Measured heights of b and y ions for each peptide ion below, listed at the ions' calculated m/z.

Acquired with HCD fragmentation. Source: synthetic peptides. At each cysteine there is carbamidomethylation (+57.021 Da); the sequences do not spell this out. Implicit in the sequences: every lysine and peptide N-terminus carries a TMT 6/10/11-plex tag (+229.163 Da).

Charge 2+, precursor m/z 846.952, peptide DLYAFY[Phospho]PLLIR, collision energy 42
175.119 99 y1
288.203 24 y2
345.197 100 b1
401.287 19 y3
458.281 43 b2
611.424 22 y5
621.345 44 b3
692.382 65 b4
839.450 54 b5
1001.522 7 y7
1072.559 13 y8
1082.480 23 b6
1348.707 10 y10

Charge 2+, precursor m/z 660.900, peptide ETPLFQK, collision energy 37
359.213 100 b1
376.276 58 y1
431.273 9 y5++
460.260 85 b2
481.797 4 y6++
504.334 43 y2
651.403 46 y3
670.397 27 b4
764.487 10 y4
817.466 20 b5
861.540 72 y5
945.524 14 b6
962.587 25 y6

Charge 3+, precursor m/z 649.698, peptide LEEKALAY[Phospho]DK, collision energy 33
343.254 23 b1
376.276 94 y1
403.188 5 y4++
459.730 4 y5++
472.297 20 b2
479.802 36 b4++
491.303 10 y2
515.321 75 b5++
571.863 100 b6++
601.339 23 b3
607.381 50 b7++
673.878 29 y7++
728.896 12 b8++
734.332 16 y3
738.399 18 y8++
786.410 98 b9++
802.920 18 y9++
805.369 38 y4
918.453 21 y5
989.491 6 y6

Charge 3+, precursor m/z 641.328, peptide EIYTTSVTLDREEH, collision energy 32
156.077 85 y1
285.119 10 y2
285.635 19 y4++
359.213 22 b1
399.691 9 y6++
414.162 2 y3
450.215 32 y7++
472.297 53 b2
499.749 11 y8++
543.265 10 y9++
570.263 11 y4
593.789 4 y10++
635.360 62 b3
644.312 4 y11++
685.290 33 y5
736.408 39 b4
754.912 3 b11++
798.374 42 y6
819.433 33 b12++
837.456 22 b5
883.954 48 b13++
899.422 100 y7
924.488 33 b6
998.490 20 y8
1023.556 5 b7
1085.522 19 y9
1124.604 2 b8
1186.570 7 y10
1352.715 3 b10

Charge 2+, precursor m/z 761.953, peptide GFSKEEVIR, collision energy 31
175.119 100 y1
287.192 8 b1
288.203 8 y2
387.271 42 y3
434.260 8 b2
504.300 6 b5++
516.314 38 y4
521.292 4 b3
545.327 4 y7++
568.821 19 b6++
618.355 30 b7++
618.861 26 y8++
645.357 5 y5
674.897 34 b8++
878.550 6 b4
1007.593 31 b5
1089.646 10 y7
1136.635 32 b6
1235.704 23 b7
1236.715 21 y8
1348.788 55 b8